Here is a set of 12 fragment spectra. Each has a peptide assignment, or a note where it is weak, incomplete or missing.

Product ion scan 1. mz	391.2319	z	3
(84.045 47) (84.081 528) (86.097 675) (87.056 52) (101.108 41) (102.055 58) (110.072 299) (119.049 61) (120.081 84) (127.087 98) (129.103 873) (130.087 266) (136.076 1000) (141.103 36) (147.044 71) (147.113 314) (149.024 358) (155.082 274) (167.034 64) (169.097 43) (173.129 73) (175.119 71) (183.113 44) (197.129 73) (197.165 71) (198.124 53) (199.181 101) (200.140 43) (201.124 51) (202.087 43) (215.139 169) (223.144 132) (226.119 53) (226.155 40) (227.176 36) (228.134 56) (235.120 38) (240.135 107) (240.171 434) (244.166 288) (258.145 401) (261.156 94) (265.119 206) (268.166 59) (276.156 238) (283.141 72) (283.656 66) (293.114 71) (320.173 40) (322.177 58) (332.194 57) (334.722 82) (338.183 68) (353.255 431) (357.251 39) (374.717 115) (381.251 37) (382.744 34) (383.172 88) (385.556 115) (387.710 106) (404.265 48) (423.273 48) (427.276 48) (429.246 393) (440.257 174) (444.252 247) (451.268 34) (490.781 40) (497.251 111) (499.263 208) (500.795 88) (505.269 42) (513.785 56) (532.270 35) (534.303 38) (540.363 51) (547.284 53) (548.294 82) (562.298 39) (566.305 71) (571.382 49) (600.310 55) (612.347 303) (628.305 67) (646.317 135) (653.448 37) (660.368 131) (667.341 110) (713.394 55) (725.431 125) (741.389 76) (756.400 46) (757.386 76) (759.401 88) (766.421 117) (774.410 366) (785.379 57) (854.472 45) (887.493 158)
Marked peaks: no ion series assigned
ID: unknown

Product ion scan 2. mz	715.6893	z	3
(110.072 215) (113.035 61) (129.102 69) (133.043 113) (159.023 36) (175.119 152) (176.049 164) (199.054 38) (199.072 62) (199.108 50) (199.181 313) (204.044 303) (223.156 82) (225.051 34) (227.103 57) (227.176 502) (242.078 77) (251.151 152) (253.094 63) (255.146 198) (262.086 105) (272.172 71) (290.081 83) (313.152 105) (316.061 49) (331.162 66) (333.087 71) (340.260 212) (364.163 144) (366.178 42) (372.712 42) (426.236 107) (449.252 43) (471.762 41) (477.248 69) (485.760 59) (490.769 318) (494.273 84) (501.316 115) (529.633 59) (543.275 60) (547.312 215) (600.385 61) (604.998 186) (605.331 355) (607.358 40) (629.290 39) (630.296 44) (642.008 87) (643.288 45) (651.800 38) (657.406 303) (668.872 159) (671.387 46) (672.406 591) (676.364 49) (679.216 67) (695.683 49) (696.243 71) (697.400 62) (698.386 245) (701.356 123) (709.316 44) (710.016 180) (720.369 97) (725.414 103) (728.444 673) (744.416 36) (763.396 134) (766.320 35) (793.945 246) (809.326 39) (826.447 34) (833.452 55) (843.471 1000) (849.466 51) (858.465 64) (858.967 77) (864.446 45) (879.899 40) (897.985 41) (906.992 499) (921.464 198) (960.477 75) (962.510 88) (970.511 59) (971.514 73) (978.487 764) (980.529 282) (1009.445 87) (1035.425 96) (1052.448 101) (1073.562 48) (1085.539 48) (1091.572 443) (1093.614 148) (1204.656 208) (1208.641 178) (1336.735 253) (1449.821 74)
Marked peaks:
imm H	110.072
imm C(cam)	133.043
y(1)	175.119
internal PEH	364.163
internal DLH	366.178
internal PEHI	477.248
y(9)^2	490.769
internal HIKD	494.273
y(4)	501.316
y(10)^2	547.312
y(5)	600.385
y(16)^3	604.998
y(16)^3 isotope	605.331
y(6)	657.406
y(12)^2	668.872
internal PEHIKD	720.369
y(13)^2	725.414
y(7)	728.444
y(14)^2	793.945
y(8)-17	826.447
y(8)	843.471
y(15)-18^2	849.466
y(15)^2	858.465
y(15)^2 isotope	858.967
y(16)-18^2	897.985
y(16)^2	906.992
y(17)^2	971.514
y(9)	980.529
y(10)	1093.614
y(11)	1208.641
y(12)	1336.735
y(13)	1449.821
ID: (+42.01)-C(+57.02)EPEHIKDLHDAGVNVIR at M+1 [0.99]
Cleavages seen: 15 of 17

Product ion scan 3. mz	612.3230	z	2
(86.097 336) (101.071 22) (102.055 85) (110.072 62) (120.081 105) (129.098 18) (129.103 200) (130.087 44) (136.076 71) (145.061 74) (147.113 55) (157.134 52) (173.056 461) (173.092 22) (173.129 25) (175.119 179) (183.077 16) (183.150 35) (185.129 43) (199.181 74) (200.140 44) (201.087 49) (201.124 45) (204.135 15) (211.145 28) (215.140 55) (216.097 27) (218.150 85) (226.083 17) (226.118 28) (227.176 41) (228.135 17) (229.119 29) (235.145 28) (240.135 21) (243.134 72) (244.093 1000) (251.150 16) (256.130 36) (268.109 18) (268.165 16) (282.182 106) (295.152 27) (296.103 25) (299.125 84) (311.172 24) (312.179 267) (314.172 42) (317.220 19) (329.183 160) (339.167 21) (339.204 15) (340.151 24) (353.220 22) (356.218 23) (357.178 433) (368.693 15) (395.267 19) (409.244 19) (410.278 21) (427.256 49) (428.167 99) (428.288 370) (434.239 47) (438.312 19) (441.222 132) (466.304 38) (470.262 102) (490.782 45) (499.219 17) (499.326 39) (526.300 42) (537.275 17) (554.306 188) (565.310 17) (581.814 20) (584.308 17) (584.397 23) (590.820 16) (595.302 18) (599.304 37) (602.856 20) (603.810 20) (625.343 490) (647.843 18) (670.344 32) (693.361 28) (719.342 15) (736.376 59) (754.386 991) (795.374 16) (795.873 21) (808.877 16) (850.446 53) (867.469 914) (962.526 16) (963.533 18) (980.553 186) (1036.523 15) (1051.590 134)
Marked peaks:
imm L/I	86.097
imm E	102.055
imm H	110.072
internal AL-28	157.134
internal EA-28	173.092
y(1)	175.119
internal EA-18	183.077
internal AL	185.129
internal LL-28	199.181
internal EA	201.087
internal LE-28	215.140
internal LL	227.176
internal LE	243.134
y(2)-17	295.152
y(2)	312.179
internal LEA	314.172
internal LLE	356.218
y(6)-18^2	368.693
internal ALLE	427.256
y(7)^2	434.239
y(3)	441.222
y(8)^2	490.782
y(9)^2	526.300
y(4)-17	537.275
y(4)	554.306
y(5)	625.343
y(6)-18	736.376
y(6)	754.386
y(7)-17	850.446
y(7)	867.469
y(8)-17	963.533
y(8)	980.553
y(9)	1051.590
ID: (+42.01)-EALLEAIEHR at M+1 [0.90]
Cleavages seen: 9 of 9

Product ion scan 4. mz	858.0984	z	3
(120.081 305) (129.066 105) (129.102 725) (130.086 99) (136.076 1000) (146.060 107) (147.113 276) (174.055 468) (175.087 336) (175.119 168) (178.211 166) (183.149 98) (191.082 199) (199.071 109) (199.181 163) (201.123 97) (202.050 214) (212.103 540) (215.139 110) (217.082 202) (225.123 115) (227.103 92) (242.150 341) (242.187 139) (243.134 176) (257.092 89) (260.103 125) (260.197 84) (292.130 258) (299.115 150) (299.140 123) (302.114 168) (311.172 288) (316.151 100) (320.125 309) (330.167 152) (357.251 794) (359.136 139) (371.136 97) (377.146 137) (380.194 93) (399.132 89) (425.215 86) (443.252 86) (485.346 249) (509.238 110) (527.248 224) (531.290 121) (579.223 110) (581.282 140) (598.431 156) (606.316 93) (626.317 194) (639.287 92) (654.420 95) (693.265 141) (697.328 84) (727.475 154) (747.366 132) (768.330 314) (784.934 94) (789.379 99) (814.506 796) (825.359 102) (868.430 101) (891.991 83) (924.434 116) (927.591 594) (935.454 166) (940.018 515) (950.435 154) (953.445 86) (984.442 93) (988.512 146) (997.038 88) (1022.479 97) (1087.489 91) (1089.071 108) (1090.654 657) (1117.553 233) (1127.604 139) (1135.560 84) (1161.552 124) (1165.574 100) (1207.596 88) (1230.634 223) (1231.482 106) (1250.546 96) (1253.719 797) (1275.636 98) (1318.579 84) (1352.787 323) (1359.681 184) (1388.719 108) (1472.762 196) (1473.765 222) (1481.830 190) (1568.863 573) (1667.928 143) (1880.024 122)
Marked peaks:
y(1)-18	129.102
y(1)-17	130.086
imm Y	136.076
y(1)	147.113
y(2)-18	242.187
y(2)	260.197
internal SPN	299.140
internal PNV	311.172
internal VSE	316.151
internal LSE	330.167
y(3)	357.251
internal LSEL	443.252
y(4)	485.346
internal YYLS	527.248
y(5)	598.431
internal PNVSEV	626.317
y(6)	727.475
y(13)^2	784.934
y(7)	814.506
y(8)	927.591
y(16)^2	940.018
y(9)	1090.654
y(10)	1253.719
y(11)	1352.787
y(12)	1481.830
y(13)	1568.863
y(14)	1667.928
ID: (+42.01)-W(+15.99)TGW(+15.99)SPNVSEVYYLSELKPIK at M+2 [0.80]; else (+42.01)-W(+15.99)TGW(+15.99)SPN(+0.98)VSEVYYLSELKPIK at M+1 [0.20]
The 1 Da shift has two readings: isotope or deamidation.

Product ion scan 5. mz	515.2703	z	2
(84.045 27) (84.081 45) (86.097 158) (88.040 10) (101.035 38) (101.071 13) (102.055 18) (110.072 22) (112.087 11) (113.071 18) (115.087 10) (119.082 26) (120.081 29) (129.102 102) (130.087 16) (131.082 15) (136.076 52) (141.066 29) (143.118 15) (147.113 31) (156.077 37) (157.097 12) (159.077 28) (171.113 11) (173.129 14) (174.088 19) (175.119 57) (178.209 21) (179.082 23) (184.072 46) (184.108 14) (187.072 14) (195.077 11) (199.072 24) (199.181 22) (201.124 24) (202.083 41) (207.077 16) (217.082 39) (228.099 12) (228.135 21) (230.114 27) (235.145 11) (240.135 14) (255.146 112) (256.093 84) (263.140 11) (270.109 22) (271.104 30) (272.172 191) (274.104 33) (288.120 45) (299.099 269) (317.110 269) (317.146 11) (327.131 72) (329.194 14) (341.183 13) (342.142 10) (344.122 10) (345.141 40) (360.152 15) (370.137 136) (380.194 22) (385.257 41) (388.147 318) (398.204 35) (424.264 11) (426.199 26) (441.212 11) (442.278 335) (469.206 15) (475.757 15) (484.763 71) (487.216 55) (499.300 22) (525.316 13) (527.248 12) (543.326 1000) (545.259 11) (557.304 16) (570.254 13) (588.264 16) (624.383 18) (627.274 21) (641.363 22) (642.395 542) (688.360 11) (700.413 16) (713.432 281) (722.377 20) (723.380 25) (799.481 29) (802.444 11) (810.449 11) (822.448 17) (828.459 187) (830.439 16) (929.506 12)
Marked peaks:
imm L/I	86.097
imm D	88.040
imm R-17	112.087
internal TG-28	131.082
internal TG-18	141.066
internal AV-28	143.118
internal TG	159.077
internal AV	171.113
internal VT-28	173.129
y(1)	175.119
internal DA	187.072
internal TD-18	199.072
internal VT	201.124
internal TD	217.082
y(2)-17	255.146
y(2)	272.172
a(3)	288.120
y(3)	385.257
y(4)-18	424.264
y(4)	442.278
y(5)-18	525.316
y(5)	543.326
y(6)-18	624.383
y(6)	642.395
y(7)	713.432
y(8)-18	810.449
y(8)	828.459
y(9)	929.506
ID: (+42.01)-GTDAVTGLPR at M+1 [0.90]
Cleavages seen: 9 of 9

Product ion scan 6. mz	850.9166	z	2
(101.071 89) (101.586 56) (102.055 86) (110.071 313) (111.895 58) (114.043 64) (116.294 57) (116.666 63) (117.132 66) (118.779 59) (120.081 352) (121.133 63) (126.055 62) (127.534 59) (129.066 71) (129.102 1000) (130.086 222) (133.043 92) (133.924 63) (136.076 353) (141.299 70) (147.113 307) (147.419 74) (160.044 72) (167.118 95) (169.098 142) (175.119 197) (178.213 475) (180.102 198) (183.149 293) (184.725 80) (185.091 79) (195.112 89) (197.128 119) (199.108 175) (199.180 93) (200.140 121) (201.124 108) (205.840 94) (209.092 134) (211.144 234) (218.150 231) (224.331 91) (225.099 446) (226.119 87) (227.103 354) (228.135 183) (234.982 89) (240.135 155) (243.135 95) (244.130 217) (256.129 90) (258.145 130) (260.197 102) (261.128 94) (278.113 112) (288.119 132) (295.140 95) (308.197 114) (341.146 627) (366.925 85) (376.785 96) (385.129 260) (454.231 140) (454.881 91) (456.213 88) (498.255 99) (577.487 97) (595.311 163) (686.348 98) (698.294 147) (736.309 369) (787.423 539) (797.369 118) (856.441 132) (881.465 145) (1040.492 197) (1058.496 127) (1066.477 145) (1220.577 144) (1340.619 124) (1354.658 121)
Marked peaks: no ion series assigned
ID: no confident match

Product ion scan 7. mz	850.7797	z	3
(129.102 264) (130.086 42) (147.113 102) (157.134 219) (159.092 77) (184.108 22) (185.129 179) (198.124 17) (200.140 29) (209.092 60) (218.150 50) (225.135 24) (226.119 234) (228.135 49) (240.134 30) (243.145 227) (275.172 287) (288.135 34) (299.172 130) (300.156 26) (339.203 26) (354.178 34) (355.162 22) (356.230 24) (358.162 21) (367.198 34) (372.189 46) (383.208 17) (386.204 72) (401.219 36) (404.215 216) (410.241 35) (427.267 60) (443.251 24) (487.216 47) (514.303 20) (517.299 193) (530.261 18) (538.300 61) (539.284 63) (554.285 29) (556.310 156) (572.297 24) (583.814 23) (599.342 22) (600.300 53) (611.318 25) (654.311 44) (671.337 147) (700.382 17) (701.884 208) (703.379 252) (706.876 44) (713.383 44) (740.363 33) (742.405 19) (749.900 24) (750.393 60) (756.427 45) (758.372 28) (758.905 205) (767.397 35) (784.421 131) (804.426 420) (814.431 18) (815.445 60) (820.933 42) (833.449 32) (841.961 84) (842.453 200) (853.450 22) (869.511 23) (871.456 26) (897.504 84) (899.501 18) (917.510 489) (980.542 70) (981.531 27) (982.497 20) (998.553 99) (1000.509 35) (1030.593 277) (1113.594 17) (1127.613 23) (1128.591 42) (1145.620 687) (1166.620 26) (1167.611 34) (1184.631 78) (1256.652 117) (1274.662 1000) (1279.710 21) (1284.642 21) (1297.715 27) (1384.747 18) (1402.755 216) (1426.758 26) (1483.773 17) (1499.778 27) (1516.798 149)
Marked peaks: no ion series assigned
ID: unassigned

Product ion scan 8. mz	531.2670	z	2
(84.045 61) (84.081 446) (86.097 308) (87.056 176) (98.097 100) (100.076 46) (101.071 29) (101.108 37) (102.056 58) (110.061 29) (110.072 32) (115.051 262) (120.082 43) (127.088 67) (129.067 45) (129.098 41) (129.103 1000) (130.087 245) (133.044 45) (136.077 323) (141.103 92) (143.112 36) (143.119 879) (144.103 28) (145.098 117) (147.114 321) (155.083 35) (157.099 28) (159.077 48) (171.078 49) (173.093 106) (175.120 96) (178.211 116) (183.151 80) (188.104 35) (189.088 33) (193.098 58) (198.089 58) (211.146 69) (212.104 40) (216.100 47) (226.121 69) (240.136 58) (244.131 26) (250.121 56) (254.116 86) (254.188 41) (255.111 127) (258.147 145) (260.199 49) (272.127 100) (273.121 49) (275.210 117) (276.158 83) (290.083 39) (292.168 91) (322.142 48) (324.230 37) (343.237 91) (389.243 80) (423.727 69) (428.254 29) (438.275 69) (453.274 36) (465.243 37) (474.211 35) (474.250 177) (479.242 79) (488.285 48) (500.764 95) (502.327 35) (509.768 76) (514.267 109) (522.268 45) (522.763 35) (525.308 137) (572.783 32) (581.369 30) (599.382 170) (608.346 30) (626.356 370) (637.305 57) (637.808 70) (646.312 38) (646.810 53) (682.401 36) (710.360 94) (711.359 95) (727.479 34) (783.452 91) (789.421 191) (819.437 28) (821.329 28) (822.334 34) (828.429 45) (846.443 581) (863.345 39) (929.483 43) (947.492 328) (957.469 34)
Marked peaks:
imm K-17	84.081
imm K	101.108
y(1)-18	129.103
y(1)-17	130.087
imm Y	136.077
y(1)	147.114
a(3)	244.131
b(3)-18	254.116
b(3)	272.127
y(2)	275.210
internal TGY	322.142
y(7)^2	423.727
y(3)	438.275
y(8)-18^2	465.243
y(8)^2	474.250
y(4)	525.308
y(5)-18	608.346
y(5)	626.356
y(6)	789.421
y(7)-18	828.429
y(7)	846.443
y(8)-18	929.483
y(8)	947.492
ID: (+42.01)-ATGYTSYKK at M+1 [0.90]
Cleavages seen: 8 of 8

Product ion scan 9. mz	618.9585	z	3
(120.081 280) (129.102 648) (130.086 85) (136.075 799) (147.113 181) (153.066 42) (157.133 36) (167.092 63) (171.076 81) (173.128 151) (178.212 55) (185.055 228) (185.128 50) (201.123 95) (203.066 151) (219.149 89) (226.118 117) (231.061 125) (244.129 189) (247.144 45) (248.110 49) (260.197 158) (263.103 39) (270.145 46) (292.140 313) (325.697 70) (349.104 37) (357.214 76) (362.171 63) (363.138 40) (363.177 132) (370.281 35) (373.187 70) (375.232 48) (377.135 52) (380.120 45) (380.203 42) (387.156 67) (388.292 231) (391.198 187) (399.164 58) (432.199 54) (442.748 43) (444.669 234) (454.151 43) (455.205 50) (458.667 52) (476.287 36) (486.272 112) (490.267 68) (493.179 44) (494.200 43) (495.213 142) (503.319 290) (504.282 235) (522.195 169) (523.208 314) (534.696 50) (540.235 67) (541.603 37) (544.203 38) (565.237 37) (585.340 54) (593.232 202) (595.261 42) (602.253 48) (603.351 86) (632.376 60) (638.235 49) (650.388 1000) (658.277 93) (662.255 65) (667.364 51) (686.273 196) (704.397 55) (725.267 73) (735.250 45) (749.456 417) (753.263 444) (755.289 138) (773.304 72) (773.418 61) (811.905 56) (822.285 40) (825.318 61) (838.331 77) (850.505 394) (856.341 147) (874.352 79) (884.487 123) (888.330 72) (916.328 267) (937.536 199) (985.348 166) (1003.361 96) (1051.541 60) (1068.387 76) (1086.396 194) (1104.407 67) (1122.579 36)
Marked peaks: no ion series assigned
ID: not identified

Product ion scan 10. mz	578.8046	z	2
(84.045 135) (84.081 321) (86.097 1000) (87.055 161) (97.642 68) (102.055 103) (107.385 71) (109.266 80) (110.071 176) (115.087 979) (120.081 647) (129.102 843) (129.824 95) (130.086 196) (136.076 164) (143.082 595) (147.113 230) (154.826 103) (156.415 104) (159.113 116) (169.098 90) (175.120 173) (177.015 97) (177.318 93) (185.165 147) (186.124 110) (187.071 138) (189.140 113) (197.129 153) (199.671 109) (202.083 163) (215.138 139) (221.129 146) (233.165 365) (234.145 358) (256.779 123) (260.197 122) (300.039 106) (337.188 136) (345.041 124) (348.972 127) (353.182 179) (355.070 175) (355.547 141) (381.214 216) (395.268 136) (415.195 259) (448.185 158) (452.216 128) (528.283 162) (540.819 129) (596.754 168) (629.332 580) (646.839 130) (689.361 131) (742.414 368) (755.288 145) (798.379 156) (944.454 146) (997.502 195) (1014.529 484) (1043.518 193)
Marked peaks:
imm K-17	84.081
imm L/I	86.097
imm N	87.055
imm F	120.081
y(1)-18	129.102
y(1)-17	130.086
y(1)	147.113
y(2)	234.145
y(3)	381.214
y(4)	528.283
y(5)	629.332
y(6)	742.414
y(9)-17	997.502
y(9)	1014.529
ID: (+42.01)-VSNALTFFSK at M+1 [0.90]
Cleavages seen: 7 of 9

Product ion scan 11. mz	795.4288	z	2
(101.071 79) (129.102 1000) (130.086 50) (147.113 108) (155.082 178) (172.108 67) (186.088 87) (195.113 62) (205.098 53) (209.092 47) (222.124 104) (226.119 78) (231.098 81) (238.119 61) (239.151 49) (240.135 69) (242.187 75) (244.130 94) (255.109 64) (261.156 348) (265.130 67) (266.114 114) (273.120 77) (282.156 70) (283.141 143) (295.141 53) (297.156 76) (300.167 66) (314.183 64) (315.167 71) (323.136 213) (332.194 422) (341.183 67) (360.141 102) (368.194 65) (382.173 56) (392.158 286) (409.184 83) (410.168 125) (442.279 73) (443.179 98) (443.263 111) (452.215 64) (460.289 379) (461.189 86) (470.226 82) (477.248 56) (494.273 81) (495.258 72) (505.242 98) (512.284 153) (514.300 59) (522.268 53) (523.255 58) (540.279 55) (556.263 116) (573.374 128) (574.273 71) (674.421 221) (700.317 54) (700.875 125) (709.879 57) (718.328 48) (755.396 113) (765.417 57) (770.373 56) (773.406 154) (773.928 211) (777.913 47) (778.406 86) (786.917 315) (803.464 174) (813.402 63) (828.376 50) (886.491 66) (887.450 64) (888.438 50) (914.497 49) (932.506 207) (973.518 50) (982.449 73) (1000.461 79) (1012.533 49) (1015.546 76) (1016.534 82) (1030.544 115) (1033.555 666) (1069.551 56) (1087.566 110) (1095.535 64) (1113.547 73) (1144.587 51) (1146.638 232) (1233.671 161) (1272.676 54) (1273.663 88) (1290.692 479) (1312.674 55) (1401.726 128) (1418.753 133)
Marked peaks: no ion series assigned
ID: unidentified

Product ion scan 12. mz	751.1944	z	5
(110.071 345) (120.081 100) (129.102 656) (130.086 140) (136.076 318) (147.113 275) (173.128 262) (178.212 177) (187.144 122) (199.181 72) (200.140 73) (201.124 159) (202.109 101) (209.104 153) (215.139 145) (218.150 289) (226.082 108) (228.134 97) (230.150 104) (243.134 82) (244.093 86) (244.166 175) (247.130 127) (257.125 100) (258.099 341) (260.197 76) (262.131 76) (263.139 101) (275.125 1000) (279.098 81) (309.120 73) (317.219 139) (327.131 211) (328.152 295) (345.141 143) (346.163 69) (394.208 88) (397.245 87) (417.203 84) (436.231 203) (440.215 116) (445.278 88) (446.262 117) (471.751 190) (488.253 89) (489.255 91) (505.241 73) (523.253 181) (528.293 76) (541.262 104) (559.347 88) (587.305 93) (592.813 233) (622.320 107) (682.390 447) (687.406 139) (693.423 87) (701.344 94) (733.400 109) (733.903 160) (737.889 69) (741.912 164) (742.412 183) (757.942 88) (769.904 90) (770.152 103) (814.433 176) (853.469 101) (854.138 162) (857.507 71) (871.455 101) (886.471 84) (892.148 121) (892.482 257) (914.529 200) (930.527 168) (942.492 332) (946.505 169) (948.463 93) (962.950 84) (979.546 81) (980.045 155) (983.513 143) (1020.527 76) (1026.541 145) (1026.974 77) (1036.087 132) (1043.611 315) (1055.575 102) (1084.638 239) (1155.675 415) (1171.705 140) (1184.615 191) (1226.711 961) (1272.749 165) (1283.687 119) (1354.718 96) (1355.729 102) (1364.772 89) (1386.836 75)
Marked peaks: no ion series assigned
ID: no peptide assigned

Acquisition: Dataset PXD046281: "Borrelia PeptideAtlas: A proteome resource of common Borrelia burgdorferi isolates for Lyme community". The sample comes from Borreliella burgdorferi. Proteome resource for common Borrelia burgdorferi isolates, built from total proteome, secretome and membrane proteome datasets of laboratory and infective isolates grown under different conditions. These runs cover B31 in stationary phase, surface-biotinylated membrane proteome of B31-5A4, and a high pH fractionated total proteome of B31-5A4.